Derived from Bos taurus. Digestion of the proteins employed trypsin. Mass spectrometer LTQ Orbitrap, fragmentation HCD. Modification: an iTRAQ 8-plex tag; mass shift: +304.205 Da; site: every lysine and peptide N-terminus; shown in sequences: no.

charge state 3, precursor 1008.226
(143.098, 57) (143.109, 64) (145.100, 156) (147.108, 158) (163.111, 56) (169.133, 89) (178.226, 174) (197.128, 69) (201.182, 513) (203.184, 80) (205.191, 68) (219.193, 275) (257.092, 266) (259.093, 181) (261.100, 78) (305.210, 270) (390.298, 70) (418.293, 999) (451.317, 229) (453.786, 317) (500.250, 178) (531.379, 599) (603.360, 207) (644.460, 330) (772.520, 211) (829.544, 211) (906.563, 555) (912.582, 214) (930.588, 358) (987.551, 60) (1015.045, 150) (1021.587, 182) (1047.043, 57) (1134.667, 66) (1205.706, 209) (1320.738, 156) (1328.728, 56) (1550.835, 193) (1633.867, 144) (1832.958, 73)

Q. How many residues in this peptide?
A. The peptide has 22 residues.

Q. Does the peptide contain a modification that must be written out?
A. The answer is yes: oxidation on M11.

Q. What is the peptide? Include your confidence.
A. ILLQGTPVAQM(+15.99)TEDAIDGERLK
Confidence in the match: confident, 98%
Other candidates: -

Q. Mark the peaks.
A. 451.317 (y1), 906.563 (y5), 453.786 (y5^2), 1021.587 (y6), 1134.667 (y7), 1205.706 (y8), 603.360 (y8^2), 1320.738 (y9), 1550.835 (y11), 1047.043 (y16^2), 418.293 (b1), 531.379 (b2), 644.460 (b3), 772.520 (b4), 829.544 (b5), 930.588 (b6), 1633.867 (y12-CH4SO), 1832.958 (y14-CH4SO), 1015.045 (y16-CH4SO^2), 912.582 (b6-H2O), 390.298 (a1), 169.133 (int(PV-CO)), 197.128 (int(PV)), 305.210 (whole tag)

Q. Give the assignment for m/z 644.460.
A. mz=644.460; ion=b3; description=the first 3 residues (ILL), charge 1+

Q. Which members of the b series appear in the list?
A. b1, b2, b3, b4, b5 and b6.

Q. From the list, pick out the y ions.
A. y1, y5, y6, y7, y8, y9, y11 and y16.